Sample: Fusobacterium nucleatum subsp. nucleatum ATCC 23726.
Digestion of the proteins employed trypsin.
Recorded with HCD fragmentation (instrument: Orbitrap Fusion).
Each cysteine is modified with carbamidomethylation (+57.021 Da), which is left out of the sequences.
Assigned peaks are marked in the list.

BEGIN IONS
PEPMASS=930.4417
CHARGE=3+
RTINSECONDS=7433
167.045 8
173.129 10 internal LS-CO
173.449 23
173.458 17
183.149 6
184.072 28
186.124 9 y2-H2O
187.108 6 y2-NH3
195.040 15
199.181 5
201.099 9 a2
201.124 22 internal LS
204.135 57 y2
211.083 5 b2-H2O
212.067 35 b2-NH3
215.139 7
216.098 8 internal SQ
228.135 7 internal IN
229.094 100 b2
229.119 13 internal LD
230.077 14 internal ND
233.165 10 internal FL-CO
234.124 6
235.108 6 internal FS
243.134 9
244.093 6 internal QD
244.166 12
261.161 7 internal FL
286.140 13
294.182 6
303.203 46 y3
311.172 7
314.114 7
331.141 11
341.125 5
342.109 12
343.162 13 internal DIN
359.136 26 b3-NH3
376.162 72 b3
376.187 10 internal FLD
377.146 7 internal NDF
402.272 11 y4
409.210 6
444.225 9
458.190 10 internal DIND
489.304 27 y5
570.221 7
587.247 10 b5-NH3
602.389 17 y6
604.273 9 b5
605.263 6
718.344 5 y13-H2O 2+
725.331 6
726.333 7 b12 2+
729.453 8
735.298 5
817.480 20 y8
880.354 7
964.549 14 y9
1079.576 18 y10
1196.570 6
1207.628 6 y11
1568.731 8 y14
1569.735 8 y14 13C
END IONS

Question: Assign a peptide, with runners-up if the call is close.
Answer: NNFLDINDFKDDMQDFSQLSVVGK - 99%

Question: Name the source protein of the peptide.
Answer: DNA mismatch repair protein MutL (mutL, D5RD84), residues 339 to 362.